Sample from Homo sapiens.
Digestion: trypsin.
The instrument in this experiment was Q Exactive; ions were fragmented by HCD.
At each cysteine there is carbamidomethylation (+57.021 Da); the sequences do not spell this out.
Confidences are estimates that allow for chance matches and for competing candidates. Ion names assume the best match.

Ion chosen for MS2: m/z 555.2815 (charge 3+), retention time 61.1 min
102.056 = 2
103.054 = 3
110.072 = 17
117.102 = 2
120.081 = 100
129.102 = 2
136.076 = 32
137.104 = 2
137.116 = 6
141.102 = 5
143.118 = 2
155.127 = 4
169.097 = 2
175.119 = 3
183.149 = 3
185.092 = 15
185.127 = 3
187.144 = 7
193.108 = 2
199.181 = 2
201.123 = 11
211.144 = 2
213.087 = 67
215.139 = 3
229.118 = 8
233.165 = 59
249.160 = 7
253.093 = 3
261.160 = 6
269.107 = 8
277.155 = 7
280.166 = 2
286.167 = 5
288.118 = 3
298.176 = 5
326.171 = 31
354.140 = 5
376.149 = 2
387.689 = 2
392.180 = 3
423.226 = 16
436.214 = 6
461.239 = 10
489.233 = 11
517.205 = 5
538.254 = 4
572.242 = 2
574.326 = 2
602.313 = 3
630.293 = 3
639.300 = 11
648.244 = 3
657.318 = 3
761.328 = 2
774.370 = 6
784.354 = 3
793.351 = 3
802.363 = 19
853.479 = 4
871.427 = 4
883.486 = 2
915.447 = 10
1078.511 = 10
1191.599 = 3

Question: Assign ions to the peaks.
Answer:
ion	m/z
immonium H	110.072
immonium F	120.081
immonium Y	136.076
y1-H2O	137.116
y1	155.127
int(IP-CO)	183.149
int(PD-CO)	185.092
int(DI-CO)	201.123
int(IP)	211.144
int(PD)	213.087
int(DI)	229.118
a2	233.165
int(IY-CO)	249.160
int(DH)	253.093
b2	261.160
int(HM)	269.107
int(IY)	277.155
y2	286.167
int(IPD)	326.171
int(TDH)	354.140
int(DIY)	392.180
y3	423.226
y10^3	436.214
int(PDIY)	489.233
int(YTDH)	517.205
y4	538.254
int(PDIYI)	602.313
y5	639.300
y6-H2O	784.354
y6	802.363
y7	915.447
y8	1078.511
y9	1191.599

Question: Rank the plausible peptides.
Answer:
- FIPDIYIYTDHMK[Label:13C(6)15N(2)], 99%